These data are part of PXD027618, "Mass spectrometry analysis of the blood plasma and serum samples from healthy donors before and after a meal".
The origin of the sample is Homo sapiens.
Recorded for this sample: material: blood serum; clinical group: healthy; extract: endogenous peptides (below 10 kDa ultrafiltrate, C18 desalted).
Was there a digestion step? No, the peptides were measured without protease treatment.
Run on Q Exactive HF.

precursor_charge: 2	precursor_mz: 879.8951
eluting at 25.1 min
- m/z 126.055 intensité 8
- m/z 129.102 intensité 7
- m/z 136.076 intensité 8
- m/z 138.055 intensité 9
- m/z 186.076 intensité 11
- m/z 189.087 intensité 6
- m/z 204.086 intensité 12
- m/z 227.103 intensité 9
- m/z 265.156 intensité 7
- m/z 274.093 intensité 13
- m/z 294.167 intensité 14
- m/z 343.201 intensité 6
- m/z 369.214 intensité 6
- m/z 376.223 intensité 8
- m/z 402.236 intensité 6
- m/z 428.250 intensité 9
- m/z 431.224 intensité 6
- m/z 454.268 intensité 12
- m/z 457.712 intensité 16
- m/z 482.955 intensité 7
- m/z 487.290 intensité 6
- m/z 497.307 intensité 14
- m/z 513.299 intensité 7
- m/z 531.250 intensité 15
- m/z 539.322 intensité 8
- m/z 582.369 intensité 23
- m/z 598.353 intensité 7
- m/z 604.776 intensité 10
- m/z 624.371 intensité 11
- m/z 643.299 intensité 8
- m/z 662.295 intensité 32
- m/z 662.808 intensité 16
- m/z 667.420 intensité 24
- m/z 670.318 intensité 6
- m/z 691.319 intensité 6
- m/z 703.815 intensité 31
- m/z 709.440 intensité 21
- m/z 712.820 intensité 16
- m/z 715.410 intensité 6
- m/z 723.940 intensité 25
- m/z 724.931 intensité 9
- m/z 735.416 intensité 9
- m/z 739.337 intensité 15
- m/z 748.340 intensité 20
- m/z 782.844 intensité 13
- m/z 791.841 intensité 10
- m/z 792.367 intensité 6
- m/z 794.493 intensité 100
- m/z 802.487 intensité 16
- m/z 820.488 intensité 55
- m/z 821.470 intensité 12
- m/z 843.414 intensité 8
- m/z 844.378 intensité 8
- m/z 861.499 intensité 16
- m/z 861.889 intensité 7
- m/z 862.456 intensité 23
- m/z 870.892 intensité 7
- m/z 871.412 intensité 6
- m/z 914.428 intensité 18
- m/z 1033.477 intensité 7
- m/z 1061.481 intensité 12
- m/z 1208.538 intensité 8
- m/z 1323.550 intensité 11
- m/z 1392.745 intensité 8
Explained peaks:
- 294.17: b_2 +HR
- 431.22: b_3 +H
- 643.30: b_5 +PD
- 914.43: b_8 +EAA
- 457.71: b_8++
- 1061.48: b_9 +F
- 531.25: b_9++
- 1208.54: b_10 +F
- 604.78: b_10++
- 662.30: b_11++ +D
- 712.82: b_12++ +T
- 748.34: b_13++ +A
- 791.84: b_14++ +S
- 703.82: b_12-H2O++
- 739.34: b_13-H2O++
- 782.84: b_14-H2O++
- 870.89: parent-H2O++
Ranked matches: {"HRHPDEAAFFDTASTG": "secure"}
Mods: none
Chemical formula: C76H107N23O26
Calculated monoisotopic mass: 1757.7758 Da
Backbone bonds with an ion: 10 of 15
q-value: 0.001
Source protein: Fibrinogen alpha chain (FGA, P02671)
Residues: 511-526
Organism: Homo sapiens
Measured neutral mass: 1757.776 Da
Order not fixed by the main ion series: H1-R2, P4-D5, E6-A8, T15-G16